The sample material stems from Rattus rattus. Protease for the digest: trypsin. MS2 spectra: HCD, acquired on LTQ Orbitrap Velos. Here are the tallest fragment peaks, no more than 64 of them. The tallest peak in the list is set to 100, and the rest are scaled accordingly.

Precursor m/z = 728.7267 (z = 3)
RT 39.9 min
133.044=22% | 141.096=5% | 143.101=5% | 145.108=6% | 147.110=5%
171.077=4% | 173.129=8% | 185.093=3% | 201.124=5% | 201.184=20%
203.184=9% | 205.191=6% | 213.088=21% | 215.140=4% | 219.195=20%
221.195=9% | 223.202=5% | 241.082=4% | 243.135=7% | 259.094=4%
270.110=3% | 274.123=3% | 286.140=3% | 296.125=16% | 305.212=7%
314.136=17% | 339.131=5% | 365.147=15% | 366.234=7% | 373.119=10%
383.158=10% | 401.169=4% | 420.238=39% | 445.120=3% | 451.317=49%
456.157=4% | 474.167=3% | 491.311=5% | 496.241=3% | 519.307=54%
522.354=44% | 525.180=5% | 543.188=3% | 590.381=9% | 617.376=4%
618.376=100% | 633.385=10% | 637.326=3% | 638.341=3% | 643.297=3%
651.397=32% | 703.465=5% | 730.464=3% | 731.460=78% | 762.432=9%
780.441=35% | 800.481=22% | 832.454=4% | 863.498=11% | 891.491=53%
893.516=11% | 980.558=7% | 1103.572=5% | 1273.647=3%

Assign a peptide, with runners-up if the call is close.
[+304.2054]-DVVIC[+57.0215]PDTSLEEAK[+304.2054] (0.99)

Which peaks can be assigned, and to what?
imm. C(cam) at 133.044; internal-SL-CO at 173.129; internal-PD-CO at 185.093; internal-SL at 201.124; internal-PD at 213.088; internal-LE-CO at 215.140; internal-EE-H2O at 241.082; internal-LE at 243.135; internal-EE at 259.094; internal-IC[+57.0215] at 274.123; internal-PDT-H2O at 296.125; tag ion at 305.212; internal-PDT at 314.136; internal-C[+57.0215]PD at 373.119; internal-PDTS at 401.169; b1 at 420.238; y1 at 451.317; internal-C[+57.0215]PDT at 474.167; a2 at 491.311; b2 at 519.307; y2 at 522.354; a3 at 590.381; b3 at 618.376; y3-H2O at 633.385; y9-H2O++ at 638.341; internal-PDTSLE at 643.297; y3 at 651.397; a4 at 703.465; b4 at 731.460; y4-H2O at 762.432; y4 at 780.441; a5 at 863.498; b5 at 891.491; y5 at 893.516; y6 at 980.558; b7 at 1103.572; b9-H2O at 1273.647

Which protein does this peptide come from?
Parkinson disease protein 7 homolog (Park7, O88767, Rattus norvegicus), residues 49 to 62.

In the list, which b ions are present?
b1, b2, b3, b4, b5 and b7.